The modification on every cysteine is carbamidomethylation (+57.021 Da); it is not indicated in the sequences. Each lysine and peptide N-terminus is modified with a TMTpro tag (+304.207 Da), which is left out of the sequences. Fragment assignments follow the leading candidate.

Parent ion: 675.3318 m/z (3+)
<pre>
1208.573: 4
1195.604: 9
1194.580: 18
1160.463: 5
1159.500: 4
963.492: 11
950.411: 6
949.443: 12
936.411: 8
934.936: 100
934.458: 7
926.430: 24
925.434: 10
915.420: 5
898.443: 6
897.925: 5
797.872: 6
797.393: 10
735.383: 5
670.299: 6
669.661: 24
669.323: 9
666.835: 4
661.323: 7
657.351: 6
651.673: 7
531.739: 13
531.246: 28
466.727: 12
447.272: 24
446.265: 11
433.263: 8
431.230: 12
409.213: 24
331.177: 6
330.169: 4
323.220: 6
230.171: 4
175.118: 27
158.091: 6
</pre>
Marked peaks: y9++ (531.246), y1 (175.118), y7++ (409.213), p-NH3+++ (669.661), y4 (431.230), y8++ (466.727), b6 (963.492), b14++ (925.434), b11++ (797.393), p-H2O+++ (669.323), b1 (433.263), y6 (661.323), y1-NH3 (158.091), y8-NH3 (915.420), b4 (735.383), y10-NH3 (1159.500)
Best candidate: QSSQLDEDRTEAANR
Posterior probability: 99%
Other candidates: nothing close
Modified residues: only the fixed ones; Chemical formula: C74[13C]7H135N25[15N]2O33; Intensity explained: 40%; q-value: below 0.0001; From protein: Serine-protein kinase ATM (ATM, Q13315); Taxon: Homo sapiens; Observed mass: 2022.974 Da

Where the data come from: The study covers Homo sapiens and Bos taurus. The study develops a post-labelling treatment to reverse over-labelling of serine, threonine and tyrosine residues by NHS-ester isobaric (TMT) reagents, aiming to improve identification and quantitation. A BSA/casein digest was treated with methanol, ammonium hydroxide, hydroxylamine or methylamine, and TMTpro-labelled Expi293 human cell peptides were quenched with Tris, hydroxylamine or methylamine, then pooled and phospho-enriched to test compatibility with phosphopeptides. Sample conditions: strain: Expi293; material: cell line tryptic peptides; treatment: Tris quench. Cleaved with trypsin. Acquisition details: instrument Orbitrap Ascend, fragmentation HCD.